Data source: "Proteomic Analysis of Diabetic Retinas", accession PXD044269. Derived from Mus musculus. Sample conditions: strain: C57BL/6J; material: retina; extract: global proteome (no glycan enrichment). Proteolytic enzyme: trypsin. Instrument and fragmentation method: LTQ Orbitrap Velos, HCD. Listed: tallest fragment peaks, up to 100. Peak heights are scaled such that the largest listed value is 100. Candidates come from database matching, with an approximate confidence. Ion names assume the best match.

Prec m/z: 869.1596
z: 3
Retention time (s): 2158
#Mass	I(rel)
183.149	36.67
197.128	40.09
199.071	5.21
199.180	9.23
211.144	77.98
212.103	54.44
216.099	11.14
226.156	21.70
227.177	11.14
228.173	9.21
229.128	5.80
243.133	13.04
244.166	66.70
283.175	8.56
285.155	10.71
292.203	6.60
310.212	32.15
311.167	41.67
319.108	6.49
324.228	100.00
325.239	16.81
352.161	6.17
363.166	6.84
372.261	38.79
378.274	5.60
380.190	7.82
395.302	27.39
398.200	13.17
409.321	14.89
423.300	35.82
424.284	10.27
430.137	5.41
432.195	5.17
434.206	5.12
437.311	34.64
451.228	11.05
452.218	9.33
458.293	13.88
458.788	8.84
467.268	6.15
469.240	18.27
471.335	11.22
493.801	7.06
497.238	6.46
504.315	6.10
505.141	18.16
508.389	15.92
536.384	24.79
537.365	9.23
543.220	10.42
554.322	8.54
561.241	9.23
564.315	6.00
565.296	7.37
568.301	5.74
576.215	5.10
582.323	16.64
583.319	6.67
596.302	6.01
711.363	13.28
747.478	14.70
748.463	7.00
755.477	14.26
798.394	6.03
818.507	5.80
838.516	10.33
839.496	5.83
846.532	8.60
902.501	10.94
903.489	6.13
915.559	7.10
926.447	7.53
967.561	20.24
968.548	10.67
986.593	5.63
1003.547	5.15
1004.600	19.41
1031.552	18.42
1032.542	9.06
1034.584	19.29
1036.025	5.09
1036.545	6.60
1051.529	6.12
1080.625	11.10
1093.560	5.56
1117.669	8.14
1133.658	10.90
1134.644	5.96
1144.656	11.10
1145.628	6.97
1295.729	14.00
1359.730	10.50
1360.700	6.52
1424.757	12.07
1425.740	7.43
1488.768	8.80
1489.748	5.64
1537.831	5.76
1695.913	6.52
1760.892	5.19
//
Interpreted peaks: 244.166: y2+ +PK | 372.261: y3+ +K | 471.335: y4+ +V | 755.477: y7+ +GNI | 902.501: y8+ +M(ox) | 1031.552: y9+ +E | 1144.656: y10+ +I | 1359.730: y12+ +SQ | 1488.768: y13+ +E | 197.128: b2+ +VP | 310.212: b3+ +L | 423.300: b4+ +L | 536.384: b5+ +L | 747.478: b7+ +PN | 846.532: b8+ +V | 1004.600: b10+ +SA | 226.156: y2-H2O+ | 838.516: y8-CH4SO+ | 967.561: y9-CH4SO+ | 564.315: y10-NH3++ | 1295.729: y12-CH4SO+ | 292.203: b3-H2O+ | 915.559: b9-H2O+ | 986.593: b10-H2O+ | 395.302: a4+ | 508.389: a5+ | 285.155: int. GNI | 319.108: int. M(ox)GN | 324.228: int. PLL | 398.200: int. PNVS | 437.311: int. PLLL | 469.240: int. PNVSA | 582.323: int. PNVSAL
Ranked matches:
1. VPLLLPNVSALESQIEM(ox)GNIVKPK: firm, 99%
Elemental formula: C117H201N29O35S; Monoisotopic mass: 2604.4561 Da; Error: +0.3 ppm; Bonds covered: 16 of 23; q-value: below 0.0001; Protein: Reticulon-4 (Rtn4, Q99P72); Order not fixed by the main ion series: V1-P2, P6-N7, S9-A10, S13-Q14, G18-I20, P23-K24